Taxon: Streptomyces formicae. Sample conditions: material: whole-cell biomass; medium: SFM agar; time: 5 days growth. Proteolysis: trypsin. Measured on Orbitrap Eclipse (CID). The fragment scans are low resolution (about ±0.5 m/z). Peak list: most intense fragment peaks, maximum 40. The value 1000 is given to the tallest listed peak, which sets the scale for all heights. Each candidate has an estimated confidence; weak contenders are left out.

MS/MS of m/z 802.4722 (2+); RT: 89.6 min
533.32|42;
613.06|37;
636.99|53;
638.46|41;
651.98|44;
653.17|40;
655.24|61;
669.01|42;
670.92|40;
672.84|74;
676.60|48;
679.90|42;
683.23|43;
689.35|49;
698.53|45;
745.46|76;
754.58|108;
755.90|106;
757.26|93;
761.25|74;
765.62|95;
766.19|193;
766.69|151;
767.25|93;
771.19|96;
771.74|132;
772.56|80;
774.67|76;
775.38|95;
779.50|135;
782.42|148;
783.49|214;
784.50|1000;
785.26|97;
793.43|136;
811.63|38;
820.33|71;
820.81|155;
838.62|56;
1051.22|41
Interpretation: (tmtpro)-LDSFAPFAK(tmtpro) (probable)
Calculated monoisotopic mass: 1602.9267 Da
Error: +2.0 ppm
Explained intensity: 9%
Backbone bonds with an ion: 2 of 8
Precursor neutral mass: 1602.930 Da
Residues the ladder does not order: L1-D2, S3-A5, P6-K9
Interpreted peaks: 766.69: y4, 533.32: b2, 838.62: b5, 793.43: precursor-H2O++